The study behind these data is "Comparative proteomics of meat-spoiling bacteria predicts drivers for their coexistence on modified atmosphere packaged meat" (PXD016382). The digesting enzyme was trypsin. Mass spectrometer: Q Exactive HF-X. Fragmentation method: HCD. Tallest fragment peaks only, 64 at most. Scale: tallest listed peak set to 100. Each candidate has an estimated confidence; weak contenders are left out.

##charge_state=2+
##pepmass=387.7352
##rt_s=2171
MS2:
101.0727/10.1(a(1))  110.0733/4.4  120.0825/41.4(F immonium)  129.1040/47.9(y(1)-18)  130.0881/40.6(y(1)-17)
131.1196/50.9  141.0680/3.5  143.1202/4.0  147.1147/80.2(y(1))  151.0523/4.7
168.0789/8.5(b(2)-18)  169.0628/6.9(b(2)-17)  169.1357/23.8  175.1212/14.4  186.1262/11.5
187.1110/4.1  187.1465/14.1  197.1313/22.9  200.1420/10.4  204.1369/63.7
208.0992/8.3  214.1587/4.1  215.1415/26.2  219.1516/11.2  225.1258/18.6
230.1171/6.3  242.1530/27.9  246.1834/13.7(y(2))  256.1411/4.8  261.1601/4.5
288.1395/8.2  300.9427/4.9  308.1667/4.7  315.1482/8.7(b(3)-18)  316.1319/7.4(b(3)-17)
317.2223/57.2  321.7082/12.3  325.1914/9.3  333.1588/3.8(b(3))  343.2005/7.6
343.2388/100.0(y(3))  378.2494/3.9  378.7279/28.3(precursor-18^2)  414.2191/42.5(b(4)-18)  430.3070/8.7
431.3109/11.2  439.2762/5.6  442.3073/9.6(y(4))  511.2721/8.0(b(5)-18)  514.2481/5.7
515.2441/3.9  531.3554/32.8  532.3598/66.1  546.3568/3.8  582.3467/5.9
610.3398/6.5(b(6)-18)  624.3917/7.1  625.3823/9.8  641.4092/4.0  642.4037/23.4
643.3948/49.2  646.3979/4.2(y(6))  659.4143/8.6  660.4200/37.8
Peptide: QGFVPVK
Probability: 0.99
Mods: none
Elemental formula: C37H59N9O9
Mass error: +15.8 ppm
Explained intensity: 39%
Backbone bonds with an ion: 5 of 6
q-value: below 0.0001
Observed mass: 773.456 Da
Stretches of unproven order: G2-F3